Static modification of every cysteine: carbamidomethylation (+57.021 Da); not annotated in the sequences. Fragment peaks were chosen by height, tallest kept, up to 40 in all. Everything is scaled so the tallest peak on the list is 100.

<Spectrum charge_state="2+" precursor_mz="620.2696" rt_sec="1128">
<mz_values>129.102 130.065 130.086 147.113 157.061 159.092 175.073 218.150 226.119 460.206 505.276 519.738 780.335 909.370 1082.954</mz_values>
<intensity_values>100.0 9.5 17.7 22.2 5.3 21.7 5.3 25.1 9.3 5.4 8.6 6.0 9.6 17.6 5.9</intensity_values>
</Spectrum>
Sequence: SDKECDTWAK - very strong, 99%
Chemical formula: C51H78N14O20S
Calculated monoisotopic mass: 1238.5238 Da
Precursor mass error: +0.7 ppm
Matched intensity: 87%
Observed mass: 1238.525 Da
Stretches of unproven order: S1-K3, C5-D6, T7-W8
Assigned peaks: 129.102 y1-18, 130.086 y1-17, 147.113 y1, 159.092 immonium W, 175.073 a2, 218.150 y2, 460.206 b4, 505.276 y4, 780.335 y6, 909.370 y7

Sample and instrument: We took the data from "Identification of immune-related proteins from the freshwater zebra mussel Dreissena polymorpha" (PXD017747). The material is from Dreissena polymorpha. The study looks for immune proteins of the zebra mussel Dreissena polymorpha by exposing pooled hemolymph ex vivo for 4 h to the protozoan Cryptosporidium parvum or to RNA poly I:C (a virus mimic), against unexposed controls. Hemocytes and plasma were analysed separately by label-free shotgun proteomics, with five replicates per condition and compartment. The protein sample was treated with trypsin for digestion. Acquired on Q Exactive HF.